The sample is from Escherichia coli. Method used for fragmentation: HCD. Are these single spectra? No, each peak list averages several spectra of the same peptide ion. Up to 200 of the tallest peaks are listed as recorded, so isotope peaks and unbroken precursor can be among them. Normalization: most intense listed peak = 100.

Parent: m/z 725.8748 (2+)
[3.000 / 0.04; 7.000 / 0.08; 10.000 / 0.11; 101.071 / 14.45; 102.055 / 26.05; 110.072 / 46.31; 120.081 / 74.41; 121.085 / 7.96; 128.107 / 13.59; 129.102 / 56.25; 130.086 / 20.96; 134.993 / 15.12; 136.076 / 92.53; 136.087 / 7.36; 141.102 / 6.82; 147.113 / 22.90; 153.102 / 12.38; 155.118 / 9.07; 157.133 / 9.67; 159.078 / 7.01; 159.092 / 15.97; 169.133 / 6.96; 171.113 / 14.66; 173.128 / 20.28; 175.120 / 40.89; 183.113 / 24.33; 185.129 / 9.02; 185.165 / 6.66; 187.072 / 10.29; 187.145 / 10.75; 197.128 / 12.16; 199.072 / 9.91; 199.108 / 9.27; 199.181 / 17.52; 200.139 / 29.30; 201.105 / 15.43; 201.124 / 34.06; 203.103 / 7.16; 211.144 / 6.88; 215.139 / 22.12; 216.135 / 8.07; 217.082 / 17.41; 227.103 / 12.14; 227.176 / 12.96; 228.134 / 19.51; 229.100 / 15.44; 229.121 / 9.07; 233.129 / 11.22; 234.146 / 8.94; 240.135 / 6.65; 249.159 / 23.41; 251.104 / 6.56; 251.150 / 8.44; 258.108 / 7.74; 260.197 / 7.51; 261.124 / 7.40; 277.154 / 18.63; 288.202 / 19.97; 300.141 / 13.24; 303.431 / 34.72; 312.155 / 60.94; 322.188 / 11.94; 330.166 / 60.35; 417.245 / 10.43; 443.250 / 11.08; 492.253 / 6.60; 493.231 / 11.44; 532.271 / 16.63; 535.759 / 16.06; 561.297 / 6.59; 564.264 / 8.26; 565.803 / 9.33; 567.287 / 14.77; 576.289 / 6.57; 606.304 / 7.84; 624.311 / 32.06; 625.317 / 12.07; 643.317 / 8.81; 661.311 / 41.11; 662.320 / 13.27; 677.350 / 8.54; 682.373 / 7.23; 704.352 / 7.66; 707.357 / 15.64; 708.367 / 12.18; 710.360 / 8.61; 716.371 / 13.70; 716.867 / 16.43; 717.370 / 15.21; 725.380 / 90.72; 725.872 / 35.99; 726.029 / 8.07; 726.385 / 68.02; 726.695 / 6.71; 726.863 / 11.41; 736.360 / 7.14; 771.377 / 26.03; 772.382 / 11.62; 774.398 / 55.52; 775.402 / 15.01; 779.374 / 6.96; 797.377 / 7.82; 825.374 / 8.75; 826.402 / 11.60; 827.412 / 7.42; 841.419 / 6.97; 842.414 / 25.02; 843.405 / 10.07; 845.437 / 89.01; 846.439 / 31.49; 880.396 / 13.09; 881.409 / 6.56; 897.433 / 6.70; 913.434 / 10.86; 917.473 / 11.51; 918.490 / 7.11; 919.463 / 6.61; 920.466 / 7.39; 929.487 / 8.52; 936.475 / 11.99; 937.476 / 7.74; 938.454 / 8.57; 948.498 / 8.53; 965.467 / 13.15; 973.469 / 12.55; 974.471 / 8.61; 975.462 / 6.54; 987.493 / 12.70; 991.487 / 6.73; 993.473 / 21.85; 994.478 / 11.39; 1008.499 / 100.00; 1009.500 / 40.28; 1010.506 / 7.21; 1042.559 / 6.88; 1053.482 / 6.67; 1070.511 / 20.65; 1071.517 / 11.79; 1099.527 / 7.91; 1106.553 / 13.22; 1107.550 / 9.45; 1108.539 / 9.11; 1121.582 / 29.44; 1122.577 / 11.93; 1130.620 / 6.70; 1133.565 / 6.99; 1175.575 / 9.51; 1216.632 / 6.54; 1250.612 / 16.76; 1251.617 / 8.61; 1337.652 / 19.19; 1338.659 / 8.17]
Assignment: ISELYAIEDEIR
Confidence in the match: 99%
Other contenders: -
Intensity explained: 38%
Explained peaks:
  1008.499 y(8)
  136.076 imm. Y
  845.437 y(7)
  312.155 b(3)-H2O
  330.166 b(3)
  774.398 y(6)
  661.311 y(5)
  175.120 y(1)
  1009.500 y(8) isotope
  725.872 prec++
  201.124 b(2)
  846.439 y(7) isotope
  1121.582 y(9)
  102.055 imm. E
  183.113 b(2)-H2O
  173.128 a(2)
  288.202 y(2)
  1337.652 y(11)
  1250.612 y(10)
  532.271 y(4)
  716.867 prec-H2O++
  717.370 prec-H2O++ isotope
  775.402 y(6) isotope
  662.320 y(5) isotope
  1122.577 y(9) isotope
  493.231 int SELY
  443.250 b(4)
  417.245 y(3)
  1251.617 y(10) isotope
  677.350 b(6)
  1338.659 y(11) isotope
  1010.506 y(8) 2nd isotope
  561.297 y(9)++